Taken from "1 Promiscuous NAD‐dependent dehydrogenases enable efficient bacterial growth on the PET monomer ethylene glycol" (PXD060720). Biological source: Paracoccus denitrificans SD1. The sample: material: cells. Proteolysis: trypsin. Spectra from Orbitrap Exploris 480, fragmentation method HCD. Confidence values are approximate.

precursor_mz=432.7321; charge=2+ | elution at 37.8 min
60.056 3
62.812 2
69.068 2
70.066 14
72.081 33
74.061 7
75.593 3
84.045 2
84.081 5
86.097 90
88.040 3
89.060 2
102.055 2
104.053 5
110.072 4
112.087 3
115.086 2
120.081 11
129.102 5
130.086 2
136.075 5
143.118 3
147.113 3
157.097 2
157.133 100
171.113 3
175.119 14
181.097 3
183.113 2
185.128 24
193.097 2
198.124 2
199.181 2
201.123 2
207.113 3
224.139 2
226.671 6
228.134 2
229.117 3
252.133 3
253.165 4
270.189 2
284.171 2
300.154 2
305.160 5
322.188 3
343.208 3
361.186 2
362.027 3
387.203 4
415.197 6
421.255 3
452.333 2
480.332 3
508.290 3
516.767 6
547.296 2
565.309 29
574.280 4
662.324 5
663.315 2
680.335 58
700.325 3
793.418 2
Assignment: ALDGSVFR
ID confidence: 0.99
Modifications: none; Molecular formula: C38H61N11O12; Calculated mass: 863.4501 Da; Bond coverage: 7 of 7; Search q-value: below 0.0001; Organism: Paracoccus denitrificans; Precursor neutral mass: 863.450 Da
Interpreted peaks: 72.081 -> immonium V, 86.097 -> immonium L/I, 88.040 -> immonium D, 112.087 -> immonium R-NH3, 120.081 -> immonium F, 157.133 -> a2, 175.119 -> y1, 185.128 -> b2, 201.123 -> int LD-CO, 229.117 -> int LD, 300.154 -> b3, 305.160 -> y2-NH3, 322.188 -> y2, 421.255 -> y3, 508.290 -> y4, 547.296 -> y5-H2O, 565.309 -> y5, 662.324 -> y6-H2O, 663.315 -> y6-NH3, 680.335 -> y6, 793.418 -> y7